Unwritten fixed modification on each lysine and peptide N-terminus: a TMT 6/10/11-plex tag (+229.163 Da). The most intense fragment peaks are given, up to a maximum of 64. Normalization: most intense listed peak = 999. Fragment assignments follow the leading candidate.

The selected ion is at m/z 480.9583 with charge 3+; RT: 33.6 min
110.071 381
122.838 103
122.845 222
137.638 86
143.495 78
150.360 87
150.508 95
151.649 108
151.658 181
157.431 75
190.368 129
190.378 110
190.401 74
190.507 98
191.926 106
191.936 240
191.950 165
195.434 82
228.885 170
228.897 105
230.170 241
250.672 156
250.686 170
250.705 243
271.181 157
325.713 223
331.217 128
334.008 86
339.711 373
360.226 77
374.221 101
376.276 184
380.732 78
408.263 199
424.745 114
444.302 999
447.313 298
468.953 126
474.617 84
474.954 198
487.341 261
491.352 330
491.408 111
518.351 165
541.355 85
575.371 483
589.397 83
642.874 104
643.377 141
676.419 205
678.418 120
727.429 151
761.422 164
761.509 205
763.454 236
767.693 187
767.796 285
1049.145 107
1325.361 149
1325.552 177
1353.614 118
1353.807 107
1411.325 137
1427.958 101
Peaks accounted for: 376.276 is y1+ +K | 447.313 is y2+ +A | 518.351 is y3+ +A | 575.371 is y4+ +G | 676.419 is y5+ +T | 763.454 is y6+ +S | 331.217 is b1+ +T | 444.302 is b2+ +I | 541.355 is b3+ +P | 678.418 is b4+ +H | 339.711 is b4++ | 374.221 is b5-H2O++ | 424.745 is b6-H2O++ | 474.954 is precursor-H2O+++ | 110.071 is imm. H | 230.170 is tag ion
Suggested sequence: TIPHSTGAAK 99%
Modified residues: only the fixed ones
Precursor error: +2.0 ppm
Bonds covered: 9 of 9
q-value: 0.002
Source protein: Glyceraldehyde-3-phosphate dehydrogenase (gap, A0A0E3CRJ7)
Organism: Lacticaseibacillus rhamnosus
Precursor neutral mass: 1439.853 Da
Residues the ladder does not order: none

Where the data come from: This sample is of Lacticaseibacillus rhamnosus origin. Conditions of this sample: strain: BS-Pro-8 (KCTC 15876BP); material: bacterial vesicles (extracellular vesicles and cell-derived vesicles, pooled); method: TMT 6-plex, nano-LC C18, Orbitrap Exploris 480; tmt channels: extracellular vesicles and cell-derived vesicles. The proteins were cleaved with trypsin. Fragmentation = HCD.